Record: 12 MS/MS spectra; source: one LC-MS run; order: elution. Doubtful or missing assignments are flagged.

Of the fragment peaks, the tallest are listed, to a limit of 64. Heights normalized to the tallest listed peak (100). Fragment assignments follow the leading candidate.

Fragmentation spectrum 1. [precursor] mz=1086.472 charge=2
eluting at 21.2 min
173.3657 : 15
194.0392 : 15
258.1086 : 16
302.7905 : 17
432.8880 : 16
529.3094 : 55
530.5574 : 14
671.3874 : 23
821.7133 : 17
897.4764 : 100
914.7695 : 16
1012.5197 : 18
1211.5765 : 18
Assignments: y4 = 529.3094; y6 = 671.3874; y8 = 897.4764; y9 = 1012.5197; internal EQ = 258.1086
Putative peptide: GSEQEEQDEQDPEAAPERK [possible, 60%]; or none of these [possible, 40%]
Precursor neutral mass: 2170.929 Da

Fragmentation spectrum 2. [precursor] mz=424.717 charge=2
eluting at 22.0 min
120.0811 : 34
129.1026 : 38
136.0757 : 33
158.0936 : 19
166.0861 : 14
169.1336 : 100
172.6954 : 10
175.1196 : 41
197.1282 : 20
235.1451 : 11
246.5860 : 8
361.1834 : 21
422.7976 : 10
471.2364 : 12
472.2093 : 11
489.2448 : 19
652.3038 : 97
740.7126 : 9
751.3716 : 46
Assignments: y1 = 175.1196; y3 = 361.1834; y4 = 489.2448; y5 = 652.3038; y6 = 751.3716; b2 = 197.1282; y1-NH3 = 158.0936; y4-H2O = 471.2364; y4-NH3 = 472.2093; a2 = 169.1336; imm. Y = 136.0757
Putative peptide: PVYQGER [confident, 99%]
Formula: C37H57N11O12; Monoisotopic mass: 847.4188 Da; Precursor neutral mass: 847.419 Da

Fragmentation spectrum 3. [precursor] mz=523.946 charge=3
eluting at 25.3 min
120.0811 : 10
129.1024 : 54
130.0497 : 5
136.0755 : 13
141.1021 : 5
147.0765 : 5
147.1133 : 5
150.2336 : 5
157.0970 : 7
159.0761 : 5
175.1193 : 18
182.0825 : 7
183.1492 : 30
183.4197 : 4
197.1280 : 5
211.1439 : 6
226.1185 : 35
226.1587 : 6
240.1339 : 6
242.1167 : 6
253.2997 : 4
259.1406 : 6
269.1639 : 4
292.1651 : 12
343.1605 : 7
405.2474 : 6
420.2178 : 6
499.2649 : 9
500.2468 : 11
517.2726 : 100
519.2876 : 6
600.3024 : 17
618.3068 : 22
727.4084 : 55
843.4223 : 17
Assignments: y1 = 175.1193; y4 = 420.2178; y5 = 517.2726; y5++ = 259.1406; y7 = 727.4084; b6 = 618.3068; b8 = 843.4223; y5-H2O = 499.2649; y5-NH3 = 500.2468; b2-H2O = 240.1339; b6-H2O = 600.3024; internal GT = 159.0761; internal PI-CO = 183.1492; internal PI = 211.1439; internal PQ = 226.1185; internal PSGT = 343.1605
Putative peptide: KEGTTTPQPIPSGTR [probable, 90%]
Formula: C66H112N20O24; Monoisotopic mass: 1568.8158 Da; Precursor neutral mass: 1568.816 Da

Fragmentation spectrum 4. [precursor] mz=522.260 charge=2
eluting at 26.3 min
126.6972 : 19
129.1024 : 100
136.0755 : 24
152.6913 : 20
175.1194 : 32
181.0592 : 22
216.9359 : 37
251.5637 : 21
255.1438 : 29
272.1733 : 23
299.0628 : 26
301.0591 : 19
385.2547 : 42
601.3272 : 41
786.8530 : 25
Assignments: y1 = 175.1194; y2 = 272.1733; y3 = 385.2547; y5 = 601.3272; y2-NH3 = 255.1438
Putative peptide: AADNATDLPR [probable, 85%]; or none of these [unlikely, 15%]
Formula: C42H70N14O17; Monoisotopic mass: 1042.5043 Da; Precursor neutral mass: 1042.505 Da

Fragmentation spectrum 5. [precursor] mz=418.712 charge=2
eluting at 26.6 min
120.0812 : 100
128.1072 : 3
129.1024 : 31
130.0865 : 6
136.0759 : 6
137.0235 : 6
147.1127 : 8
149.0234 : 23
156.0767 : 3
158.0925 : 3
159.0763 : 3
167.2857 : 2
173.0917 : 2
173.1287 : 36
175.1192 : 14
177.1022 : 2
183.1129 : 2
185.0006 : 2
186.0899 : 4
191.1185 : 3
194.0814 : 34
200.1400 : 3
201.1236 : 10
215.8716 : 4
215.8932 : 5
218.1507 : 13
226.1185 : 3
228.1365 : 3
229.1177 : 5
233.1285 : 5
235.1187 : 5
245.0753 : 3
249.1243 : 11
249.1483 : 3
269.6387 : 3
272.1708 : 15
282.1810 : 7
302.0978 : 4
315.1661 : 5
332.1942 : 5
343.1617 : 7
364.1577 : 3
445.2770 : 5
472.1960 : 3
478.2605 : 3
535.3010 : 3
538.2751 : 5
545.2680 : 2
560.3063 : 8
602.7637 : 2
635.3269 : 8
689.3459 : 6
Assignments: y1 = 147.1127; y2 = 218.1507; y3 = 332.1942; y4 = 445.2770; y5 = 560.3063; y6 = 689.3459; y1-H2O = 129.1024; y1-NH3 = 130.0865; y2-H2O = 200.1400; y2-NH3 = 201.1236; y3-NH3 = 315.1661; a2 = 249.1243; internal DLN = 343.1617; imm. F = 120.0812
Putative peptide: FEDLNAK [confident, 99%]
Formula: C37H57N9O13; Monoisotopic mass: 835.4076 Da; Precursor neutral mass: 835.409 Da

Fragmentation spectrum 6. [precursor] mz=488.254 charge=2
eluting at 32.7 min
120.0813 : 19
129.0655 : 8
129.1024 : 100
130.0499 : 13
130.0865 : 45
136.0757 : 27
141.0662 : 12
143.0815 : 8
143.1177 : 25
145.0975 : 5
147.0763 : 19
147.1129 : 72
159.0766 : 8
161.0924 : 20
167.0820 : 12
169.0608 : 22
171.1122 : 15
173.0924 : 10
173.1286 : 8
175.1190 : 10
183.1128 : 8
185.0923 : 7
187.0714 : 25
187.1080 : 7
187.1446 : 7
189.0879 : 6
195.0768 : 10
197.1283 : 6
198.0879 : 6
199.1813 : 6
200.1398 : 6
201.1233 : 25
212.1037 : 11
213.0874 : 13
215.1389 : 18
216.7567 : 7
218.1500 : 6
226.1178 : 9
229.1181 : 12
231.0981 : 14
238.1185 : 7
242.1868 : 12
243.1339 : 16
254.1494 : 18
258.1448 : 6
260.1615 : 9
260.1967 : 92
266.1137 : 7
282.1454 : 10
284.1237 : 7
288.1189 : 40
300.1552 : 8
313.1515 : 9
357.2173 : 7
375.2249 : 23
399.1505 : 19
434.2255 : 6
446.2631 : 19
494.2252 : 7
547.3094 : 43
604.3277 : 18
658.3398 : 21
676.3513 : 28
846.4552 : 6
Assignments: y1 = 147.1129; y2 = 260.1967; y3 = 375.2249; y4 = 446.2631; y5 = 547.3094; y6 = 676.3513; y8 = 846.4552; b2 = 187.0714; b3 = 300.1552; y1-H2O = 129.1024; y1-NH3 = 130.0865; y2-H2O = 242.1868; y3-H2O = 357.2173; y6-H2O = 658.3398; b2-H2O = 169.0608; b3-H2O = 282.1454; a2 = 159.0766; internal TAD = 288.1189
Putative peptide: EGLETADLK [confident, 99%]
Formula: C41H70N10O17; Monoisotopic mass: 974.4920 Da; Precursor neutral mass: 974.493 Da

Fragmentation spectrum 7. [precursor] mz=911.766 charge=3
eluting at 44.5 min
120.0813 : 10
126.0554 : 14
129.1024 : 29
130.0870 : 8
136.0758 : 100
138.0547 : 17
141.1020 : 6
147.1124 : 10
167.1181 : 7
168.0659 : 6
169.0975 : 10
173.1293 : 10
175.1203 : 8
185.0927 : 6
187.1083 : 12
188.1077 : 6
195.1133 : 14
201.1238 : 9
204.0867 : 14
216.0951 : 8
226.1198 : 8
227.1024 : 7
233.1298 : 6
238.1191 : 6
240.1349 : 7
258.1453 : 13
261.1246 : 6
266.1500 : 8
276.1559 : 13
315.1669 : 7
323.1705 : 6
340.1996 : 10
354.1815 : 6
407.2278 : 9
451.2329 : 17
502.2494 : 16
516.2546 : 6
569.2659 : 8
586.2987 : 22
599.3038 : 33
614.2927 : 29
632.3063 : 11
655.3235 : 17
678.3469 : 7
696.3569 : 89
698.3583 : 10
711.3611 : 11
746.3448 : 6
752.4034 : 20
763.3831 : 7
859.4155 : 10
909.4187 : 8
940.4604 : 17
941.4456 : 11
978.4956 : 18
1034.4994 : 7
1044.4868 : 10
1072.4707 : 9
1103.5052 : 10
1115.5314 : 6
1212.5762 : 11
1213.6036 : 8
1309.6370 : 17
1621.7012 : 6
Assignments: y1 = 147.1124; y2 = 276.1559; y4 = 502.2494; y5 = 599.3038; y6 = 696.3569; y7 = 859.4155; y9 = 1044.4868; y10 = 1115.5314; y11 = 1212.5762; y12 = 1309.6370; y12++ = 655.3235; y1-H2O = 129.1024; y1-NH3 = 130.0870; y2-H2O = 258.1453; y6-H2O = 678.3469; b3-H2O = 238.1191; internal PA-CO = 141.1020; internal PP-CO = 167.1181; internal PA = 169.0975; internal SP = 185.0927; internal PP = 195.1133; internal PQ = 226.1198; internal PE = 227.1024; internal YP-CO = 233.1298; internal YP = 261.1246; internal PPA = 266.1500; internal PPQ = 323.1705; internal PPAGQY = 614.2927; internal PPPPQD = 632.3063; imm. Y = 136.0758
Putative peptide: ASPPPPPPQDGGYYPPAGQYPPPEEK [probable, 90%]
Formula: C127H177N29O39; Monoisotopic mass: 2732.2758 Da; Precursor neutral mass: 2732.276 Da

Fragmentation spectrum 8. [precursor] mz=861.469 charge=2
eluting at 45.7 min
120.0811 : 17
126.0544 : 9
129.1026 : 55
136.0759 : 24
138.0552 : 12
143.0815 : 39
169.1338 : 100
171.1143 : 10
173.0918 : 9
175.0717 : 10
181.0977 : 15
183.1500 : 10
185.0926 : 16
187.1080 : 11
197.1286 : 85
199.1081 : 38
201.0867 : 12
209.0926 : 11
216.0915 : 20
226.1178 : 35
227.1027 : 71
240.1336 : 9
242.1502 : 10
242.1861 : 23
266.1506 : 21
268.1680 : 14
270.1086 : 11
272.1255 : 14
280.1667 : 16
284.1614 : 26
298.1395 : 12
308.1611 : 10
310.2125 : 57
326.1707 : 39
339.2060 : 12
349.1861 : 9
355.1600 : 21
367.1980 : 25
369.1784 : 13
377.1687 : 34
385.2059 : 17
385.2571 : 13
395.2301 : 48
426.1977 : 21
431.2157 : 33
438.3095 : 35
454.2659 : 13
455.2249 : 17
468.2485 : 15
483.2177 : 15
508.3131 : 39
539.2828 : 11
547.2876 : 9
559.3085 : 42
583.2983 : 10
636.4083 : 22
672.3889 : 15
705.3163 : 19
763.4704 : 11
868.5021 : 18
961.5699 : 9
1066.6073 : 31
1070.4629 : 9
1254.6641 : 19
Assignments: y4 = 431.2157; y5 = 559.3085; y6 = 672.3889; y8 = 868.5021; y10 = 1066.6073; b2 = 143.0815; b3 = 272.1255; b4 = 369.1784; b5 = 468.2485; y2-H2O = 187.1080
Putative peptide: AAEPVSTPTPVIKPEVS [confident, 99%]
Formula: C77H128N18O26; Monoisotopic mass: 1720.9247 Da; Precursor neutral mass: 1720.923 Da

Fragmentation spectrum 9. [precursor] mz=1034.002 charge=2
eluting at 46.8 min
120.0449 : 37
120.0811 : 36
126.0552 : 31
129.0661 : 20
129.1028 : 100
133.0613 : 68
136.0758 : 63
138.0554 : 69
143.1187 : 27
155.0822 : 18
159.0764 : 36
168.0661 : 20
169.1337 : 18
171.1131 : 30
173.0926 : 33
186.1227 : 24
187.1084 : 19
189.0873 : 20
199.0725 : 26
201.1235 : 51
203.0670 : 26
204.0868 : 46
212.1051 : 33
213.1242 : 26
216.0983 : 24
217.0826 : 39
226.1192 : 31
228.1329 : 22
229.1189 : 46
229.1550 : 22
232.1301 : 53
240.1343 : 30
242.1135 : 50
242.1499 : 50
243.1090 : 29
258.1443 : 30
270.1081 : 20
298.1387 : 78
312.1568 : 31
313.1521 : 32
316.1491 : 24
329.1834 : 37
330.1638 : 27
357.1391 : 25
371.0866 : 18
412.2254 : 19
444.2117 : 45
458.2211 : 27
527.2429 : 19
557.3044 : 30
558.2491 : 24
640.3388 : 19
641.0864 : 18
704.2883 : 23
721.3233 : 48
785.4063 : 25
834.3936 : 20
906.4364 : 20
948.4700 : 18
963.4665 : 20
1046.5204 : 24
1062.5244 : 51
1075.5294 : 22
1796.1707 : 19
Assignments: y1 = 133.0613; y2 = 232.1301; b2 = 203.0670; b3 = 316.1491; b4 = 444.2117; b5 = 558.2491; b6 = 721.3233; b8 = 906.4364; b9 = 963.4665; b10 = 1062.5244; b3-H2O = 298.1387; b6-NH3 = 704.2883; internal SGA = 216.0983; internal SAV-H2O = 240.1343; internal GAL = 242.1499; internal SAV = 258.1443; internal SLQ = 329.1834; imm. Y = 136.0758
Putative peptide: DSLQNYKGGVSGALDTASAVN [confident, 99%]
Formula: C86H139N25O34; Monoisotopic mass: 2065.9916 Da; Precursor neutral mass: 2065.989 Da

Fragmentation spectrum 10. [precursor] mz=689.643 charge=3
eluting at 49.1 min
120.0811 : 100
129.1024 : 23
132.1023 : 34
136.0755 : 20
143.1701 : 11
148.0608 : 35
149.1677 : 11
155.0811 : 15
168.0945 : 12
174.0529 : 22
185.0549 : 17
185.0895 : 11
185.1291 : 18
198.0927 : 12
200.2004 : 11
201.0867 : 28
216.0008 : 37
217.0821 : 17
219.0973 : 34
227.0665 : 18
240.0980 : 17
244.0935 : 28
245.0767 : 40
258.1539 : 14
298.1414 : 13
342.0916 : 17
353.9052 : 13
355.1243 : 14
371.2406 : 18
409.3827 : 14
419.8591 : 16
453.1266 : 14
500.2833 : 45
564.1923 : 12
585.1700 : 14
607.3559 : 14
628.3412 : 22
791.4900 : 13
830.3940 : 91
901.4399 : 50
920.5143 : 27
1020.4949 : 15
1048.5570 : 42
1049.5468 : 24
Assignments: y1 = 132.1023; b2 = 258.1539; b3 = 371.2406; b4 = 500.2833; b5 = 628.3412; b7 = 830.3940; b8 = 901.4399; imm. F = 120.0811
Putative peptide: RTIEQSDAFGDEDQDEVL [probable, 90%]
Formula: C85H131N23O37; Monoisotopic mass: 2065.9076 Da; Precursor neutral mass: 2065.907 Da

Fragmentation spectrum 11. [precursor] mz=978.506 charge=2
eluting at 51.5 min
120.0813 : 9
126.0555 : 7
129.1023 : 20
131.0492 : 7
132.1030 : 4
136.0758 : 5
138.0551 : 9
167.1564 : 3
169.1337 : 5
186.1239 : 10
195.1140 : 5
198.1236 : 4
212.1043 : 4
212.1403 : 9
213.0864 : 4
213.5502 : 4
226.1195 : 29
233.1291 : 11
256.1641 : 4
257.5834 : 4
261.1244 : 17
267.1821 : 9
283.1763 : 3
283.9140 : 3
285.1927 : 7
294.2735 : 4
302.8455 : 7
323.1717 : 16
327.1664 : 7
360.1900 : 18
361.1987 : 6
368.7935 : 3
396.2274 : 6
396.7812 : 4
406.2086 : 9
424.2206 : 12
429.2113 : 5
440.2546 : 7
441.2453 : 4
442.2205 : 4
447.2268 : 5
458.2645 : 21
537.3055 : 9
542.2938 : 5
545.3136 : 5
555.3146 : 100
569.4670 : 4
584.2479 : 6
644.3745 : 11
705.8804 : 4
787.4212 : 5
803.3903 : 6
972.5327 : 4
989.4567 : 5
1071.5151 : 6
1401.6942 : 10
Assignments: y1 = 132.1030; y4 = 458.2645; y5 = 555.3146; b2 = 186.1239; b3 = 285.1927; b5 = 545.3136; b6 = 644.3745; b9 = 972.5327; b13 = 1401.6942; y4-H2O = 440.2546; y5-H2O = 537.3055; b3-H2O = 267.1821; internal QPP = 323.1717; internal PQT = 327.1664; internal VPY = 360.1900; internal PPQT = 424.2206; internal PYVS = 447.2268; imm. Y = 136.0758
Putative peptide: GKVPYVSIQDGEQPPQTL [probable, 90%]
Formula: C87H138N22O29; Monoisotopic mass: 1955.0000 Da; Precursor neutral mass: 1954.997 Da

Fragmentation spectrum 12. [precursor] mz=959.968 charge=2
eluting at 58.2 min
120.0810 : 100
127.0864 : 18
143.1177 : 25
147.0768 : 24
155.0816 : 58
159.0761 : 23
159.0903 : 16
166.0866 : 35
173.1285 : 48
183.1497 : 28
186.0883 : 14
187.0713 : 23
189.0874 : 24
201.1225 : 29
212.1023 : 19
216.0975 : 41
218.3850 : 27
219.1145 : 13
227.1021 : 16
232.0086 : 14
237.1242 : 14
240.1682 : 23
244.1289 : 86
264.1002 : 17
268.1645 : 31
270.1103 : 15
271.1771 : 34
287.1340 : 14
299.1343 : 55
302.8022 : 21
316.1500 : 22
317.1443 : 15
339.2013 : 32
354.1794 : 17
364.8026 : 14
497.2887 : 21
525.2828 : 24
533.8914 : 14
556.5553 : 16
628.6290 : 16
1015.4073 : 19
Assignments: y1 = 166.0866; y2 = 237.1242; b2 = 155.0816; b3 = 268.1645; b4 = 339.2013; b5 = 525.2828; y2-H2O = 219.1145; a2 = 127.0864; a3 = 240.1682; a5 = 497.2887; internal SQT-H2O = 299.1343; internal TVD = 316.1500; internal SQT = 317.1443; imm. F = 120.0810; imm. W = 159.0903
Putative peptide: GPIAWQQGNTVSQTVDAF [likely, 80%]; or none of these [unlikely, 20%]
Precursor neutral mass: 1917.921 Da

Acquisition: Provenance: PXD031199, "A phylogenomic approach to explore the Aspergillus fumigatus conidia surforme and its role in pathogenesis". Recorded for this sample: material: conidial surface peptides (trypsin shaving); medium: potato dextrose agar. Digestion of the proteins employed trypsin. The experiment used Q Exactive HF as its mass spectrometer.